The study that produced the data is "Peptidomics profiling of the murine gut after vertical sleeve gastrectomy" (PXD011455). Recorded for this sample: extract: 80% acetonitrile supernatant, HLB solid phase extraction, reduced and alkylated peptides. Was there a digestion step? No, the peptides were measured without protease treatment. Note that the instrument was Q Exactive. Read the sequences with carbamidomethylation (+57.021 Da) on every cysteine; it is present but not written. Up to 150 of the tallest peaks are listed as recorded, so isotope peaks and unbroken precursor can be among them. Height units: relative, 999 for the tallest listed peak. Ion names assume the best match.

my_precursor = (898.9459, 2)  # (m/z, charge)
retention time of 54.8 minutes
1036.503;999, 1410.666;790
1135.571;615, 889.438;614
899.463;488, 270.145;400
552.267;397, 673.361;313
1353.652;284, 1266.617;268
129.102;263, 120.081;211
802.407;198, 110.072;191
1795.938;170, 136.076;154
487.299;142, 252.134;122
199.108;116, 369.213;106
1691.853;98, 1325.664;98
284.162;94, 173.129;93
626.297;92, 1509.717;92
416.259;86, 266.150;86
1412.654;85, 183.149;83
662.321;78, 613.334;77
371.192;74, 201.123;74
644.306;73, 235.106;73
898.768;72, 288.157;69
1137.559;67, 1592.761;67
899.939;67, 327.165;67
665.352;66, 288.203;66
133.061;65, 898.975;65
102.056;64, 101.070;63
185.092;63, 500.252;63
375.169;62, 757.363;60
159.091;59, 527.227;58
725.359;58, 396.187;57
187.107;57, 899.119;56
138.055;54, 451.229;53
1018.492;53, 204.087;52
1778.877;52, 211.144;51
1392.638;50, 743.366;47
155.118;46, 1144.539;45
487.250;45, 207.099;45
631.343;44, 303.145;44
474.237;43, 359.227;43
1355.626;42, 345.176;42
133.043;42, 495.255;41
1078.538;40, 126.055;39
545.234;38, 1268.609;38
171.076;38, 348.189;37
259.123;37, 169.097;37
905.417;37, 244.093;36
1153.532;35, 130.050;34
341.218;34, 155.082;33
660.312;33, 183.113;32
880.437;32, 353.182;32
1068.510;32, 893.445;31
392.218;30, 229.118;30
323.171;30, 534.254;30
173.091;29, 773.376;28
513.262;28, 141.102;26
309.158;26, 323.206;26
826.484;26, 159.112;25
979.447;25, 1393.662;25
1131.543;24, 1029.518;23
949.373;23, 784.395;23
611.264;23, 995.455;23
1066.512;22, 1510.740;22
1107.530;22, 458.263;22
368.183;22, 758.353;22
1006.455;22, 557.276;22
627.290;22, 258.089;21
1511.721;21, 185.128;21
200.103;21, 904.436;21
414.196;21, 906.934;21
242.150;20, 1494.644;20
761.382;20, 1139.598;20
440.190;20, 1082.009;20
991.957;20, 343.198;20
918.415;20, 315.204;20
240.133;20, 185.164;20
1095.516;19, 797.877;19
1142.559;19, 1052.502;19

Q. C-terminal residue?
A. The residue is leucine or isoleucine (L/I).

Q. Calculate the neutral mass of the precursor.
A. The value is 1795.877 Da, the product of (m/z − 1.00728) and 2.

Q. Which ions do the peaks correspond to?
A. 1036.503 = y9; 1410.666 = y13; 1135.571 = y10; 889.438 = y8; 270.145 = b3-H2O; 673.361 = y6; 1353.652 = y12; 1266.617 = y11; 120.081 = imm. F; 802.407 = y7; 487.299 = y4; 369.213 = b4-H2O; 173.129 = int TV-CO; 416.259 = y3; 662.321 = b7; 201.123 = int TV; 644.306 = b7-H2O; 235.106 = int FS; 288.157 = b3; 1592.761 = y15-H2O; 288.203 = y2; 102.056 = imm. E; 101.070 = imm. Q; 375.169 = int VGSM; 187.107 = b2; 1018.492 = y9-H2O; 1392.638 = y13-H2O; 743.366 = b8-H2O; 345.176 = int STVG; 169.097 = b2-H2O; 183.113 = int TV-H2O; 513.262 = b6-H2O; 159.112 = a2; 1393.662 = y13-NH3; 784.395 = y7-H2O; 200.103 = int AQ; 761.382 = b8

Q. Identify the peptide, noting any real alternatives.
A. VSTVGSMVFSEGEAQRL [0.99]

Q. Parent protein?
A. Ribosome-binding protein 1 (Rrbp1, Q99PL5), residues 857 to 873.

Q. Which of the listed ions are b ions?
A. b2, b3, b7 and b8.

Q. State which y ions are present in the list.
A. y2, y3, y4, y6, y7, y8, y9, y10, y11, y12 and y13.

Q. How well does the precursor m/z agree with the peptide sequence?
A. A theoretical m/z of 898.9460 puts the error at -0.1 ppm.